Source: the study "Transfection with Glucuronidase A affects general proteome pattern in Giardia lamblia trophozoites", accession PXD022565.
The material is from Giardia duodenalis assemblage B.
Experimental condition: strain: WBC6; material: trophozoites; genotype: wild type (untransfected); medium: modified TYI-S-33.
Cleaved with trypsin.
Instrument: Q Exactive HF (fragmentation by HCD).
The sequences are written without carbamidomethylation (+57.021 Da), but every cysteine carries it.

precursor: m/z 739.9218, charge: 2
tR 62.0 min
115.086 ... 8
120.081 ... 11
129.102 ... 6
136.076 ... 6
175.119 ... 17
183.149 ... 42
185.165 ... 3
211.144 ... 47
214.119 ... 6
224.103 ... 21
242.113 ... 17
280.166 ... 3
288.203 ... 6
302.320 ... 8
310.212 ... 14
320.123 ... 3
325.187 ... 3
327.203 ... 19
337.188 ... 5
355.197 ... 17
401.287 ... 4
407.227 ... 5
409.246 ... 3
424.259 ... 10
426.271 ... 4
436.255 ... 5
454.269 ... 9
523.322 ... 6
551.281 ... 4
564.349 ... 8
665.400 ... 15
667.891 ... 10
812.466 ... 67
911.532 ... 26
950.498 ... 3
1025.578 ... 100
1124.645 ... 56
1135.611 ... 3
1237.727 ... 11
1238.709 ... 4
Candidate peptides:
1. GSPLVNVFTYIIR | 0.99
Error: -0.2 ppm
Explained intensity: 92%
Cleavages seen: 11 of 12
Species: Giardia duodenalis
Precursor neutral mass: 1477.829 Da
Peak annotations: y8 at 1025.578, y6 at 812.466, y9 at 1124.645, int(PL) at 211.144, int(PL-28) at 183.149, y7 at 911.532, b3-18 at 224.103, a4 at 327.203, b3 at 242.113, b4 at 355.197, y1 at 175.119, y5 at 665.400, int(PLV) at 310.212, immonium F at 120.081, y10 at 1237.727, int(PLVN) at 424.259, y11^2 at 667.891, b5 at 454.269, y4 at 564.349, immonium Y at 136.076, y2 at 288.203, a3 at 214.119, int(PLVNV) at 523.322, b5-18 at 436.255, b4-18 at 337.188, y3 at 401.287, b6-17 at 551.281, a5 at 426.271